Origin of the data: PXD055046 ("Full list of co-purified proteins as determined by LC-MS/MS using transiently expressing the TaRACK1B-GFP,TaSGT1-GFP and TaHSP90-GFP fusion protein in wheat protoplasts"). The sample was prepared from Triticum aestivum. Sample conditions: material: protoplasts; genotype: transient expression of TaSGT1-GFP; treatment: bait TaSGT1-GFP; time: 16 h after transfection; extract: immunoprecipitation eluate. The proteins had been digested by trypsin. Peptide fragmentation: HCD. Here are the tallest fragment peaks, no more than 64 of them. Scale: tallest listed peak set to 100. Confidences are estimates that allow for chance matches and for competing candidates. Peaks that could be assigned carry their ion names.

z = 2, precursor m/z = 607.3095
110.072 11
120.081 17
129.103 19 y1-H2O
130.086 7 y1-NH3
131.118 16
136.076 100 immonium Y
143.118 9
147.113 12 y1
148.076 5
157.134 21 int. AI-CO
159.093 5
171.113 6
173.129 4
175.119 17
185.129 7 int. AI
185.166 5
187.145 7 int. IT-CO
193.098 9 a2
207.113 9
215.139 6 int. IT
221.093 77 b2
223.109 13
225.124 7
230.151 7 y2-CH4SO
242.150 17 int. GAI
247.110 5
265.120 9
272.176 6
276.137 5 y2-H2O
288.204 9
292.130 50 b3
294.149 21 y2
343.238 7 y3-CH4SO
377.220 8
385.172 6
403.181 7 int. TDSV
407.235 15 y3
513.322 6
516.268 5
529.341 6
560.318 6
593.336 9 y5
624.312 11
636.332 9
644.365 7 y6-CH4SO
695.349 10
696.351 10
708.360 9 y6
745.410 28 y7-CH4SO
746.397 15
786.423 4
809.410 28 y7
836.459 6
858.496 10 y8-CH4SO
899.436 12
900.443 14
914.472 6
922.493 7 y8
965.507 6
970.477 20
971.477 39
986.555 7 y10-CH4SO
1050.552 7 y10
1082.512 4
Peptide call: YGAITDSVIM[+15.9949]K
Chance of being right: 99%
Modifications: oxidation on M10 | Calculated monoisotopic mass: 1212.6060 Da | Error: -1.3 ppm | Explained intensity: 59% | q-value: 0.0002 | Precursor neutral mass: 1212.604 Da | Order taken from the database: S7-V8